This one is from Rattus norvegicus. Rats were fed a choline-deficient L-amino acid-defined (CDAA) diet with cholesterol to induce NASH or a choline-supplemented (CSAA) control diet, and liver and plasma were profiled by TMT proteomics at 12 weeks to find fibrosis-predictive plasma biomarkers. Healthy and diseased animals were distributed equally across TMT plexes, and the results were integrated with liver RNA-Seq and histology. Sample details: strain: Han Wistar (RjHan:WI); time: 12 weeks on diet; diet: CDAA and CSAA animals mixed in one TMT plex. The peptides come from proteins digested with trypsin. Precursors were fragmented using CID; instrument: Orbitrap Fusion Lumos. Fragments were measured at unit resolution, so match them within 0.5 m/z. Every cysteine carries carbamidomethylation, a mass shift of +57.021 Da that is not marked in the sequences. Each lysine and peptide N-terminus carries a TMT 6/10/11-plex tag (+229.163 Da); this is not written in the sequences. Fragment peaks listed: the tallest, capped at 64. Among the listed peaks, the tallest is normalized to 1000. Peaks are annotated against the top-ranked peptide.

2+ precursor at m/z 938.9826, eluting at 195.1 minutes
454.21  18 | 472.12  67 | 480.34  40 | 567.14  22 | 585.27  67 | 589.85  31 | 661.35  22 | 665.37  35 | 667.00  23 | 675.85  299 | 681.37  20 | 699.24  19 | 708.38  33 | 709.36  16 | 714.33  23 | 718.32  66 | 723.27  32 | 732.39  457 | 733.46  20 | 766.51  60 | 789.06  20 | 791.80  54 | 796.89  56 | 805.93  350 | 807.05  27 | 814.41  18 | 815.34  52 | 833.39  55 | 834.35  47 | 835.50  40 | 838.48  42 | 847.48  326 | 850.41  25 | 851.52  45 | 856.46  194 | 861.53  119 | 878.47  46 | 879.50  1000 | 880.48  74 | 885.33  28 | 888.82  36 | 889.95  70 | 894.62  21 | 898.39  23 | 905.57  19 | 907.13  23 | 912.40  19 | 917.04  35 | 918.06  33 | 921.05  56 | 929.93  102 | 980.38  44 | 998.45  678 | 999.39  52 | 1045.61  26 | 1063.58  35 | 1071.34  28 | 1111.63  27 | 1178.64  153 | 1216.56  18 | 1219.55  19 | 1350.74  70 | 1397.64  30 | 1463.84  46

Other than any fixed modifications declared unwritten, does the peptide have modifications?
No, nothing to report.

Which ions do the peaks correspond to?
y7 (814.41) | y9 (998.45) | y10 (1111.63) | y13 (1397.64) | b2 (480.34) | b4 (665.37) | b5 (766.51) | b6 (879.50) | b8 (1063.58) | b9 (1178.64) | b11 (1350.74) | b11++ (675.85) | b12 (1463.84) | b12++ (732.39) | b13++ (805.93) | b14++ (856.46) | y6-H2O (681.37) | y9-H2O (980.38) | b6-H2O (861.53) | b8-H2O (1045.61) | b14-H2O++ (847.48) | a6 (851.52) | prec-H2O++ (929.93) | b6 isotope (880.48) | y9 isotope (999.39)

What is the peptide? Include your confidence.
IHGQTIPSDGDIFTF
Estimated confidence: 99%
Alternatives: -

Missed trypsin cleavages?
The peptide contains none.